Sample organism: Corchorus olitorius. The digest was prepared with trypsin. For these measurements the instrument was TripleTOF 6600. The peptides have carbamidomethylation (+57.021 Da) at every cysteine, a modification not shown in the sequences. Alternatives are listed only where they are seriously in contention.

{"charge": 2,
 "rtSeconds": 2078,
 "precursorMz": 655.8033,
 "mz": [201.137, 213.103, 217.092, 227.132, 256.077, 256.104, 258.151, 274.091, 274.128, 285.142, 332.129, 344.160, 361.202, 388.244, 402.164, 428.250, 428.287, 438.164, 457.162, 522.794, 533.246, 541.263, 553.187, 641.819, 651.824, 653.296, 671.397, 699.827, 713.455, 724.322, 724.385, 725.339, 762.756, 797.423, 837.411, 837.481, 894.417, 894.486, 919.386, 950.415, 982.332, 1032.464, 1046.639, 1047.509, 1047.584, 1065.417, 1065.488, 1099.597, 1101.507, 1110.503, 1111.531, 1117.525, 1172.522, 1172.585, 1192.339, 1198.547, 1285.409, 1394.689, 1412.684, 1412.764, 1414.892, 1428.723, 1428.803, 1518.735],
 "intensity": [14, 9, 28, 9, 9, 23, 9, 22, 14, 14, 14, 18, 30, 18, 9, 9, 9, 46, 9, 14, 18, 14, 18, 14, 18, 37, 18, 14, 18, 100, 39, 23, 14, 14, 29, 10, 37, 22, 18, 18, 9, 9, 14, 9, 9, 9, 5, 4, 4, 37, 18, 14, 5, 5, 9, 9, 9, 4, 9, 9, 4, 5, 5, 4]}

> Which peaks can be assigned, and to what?
361.202 is y(2) | 653.296 is y(4) | 724.322 is y(5) | 837.411 is y(6) | 894.417 is y(7) | 1110.503 is y(9) | 950.415 is b(9) | 344.160 is y(2)-NH3

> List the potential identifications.
EASEGIAYEWR - 99%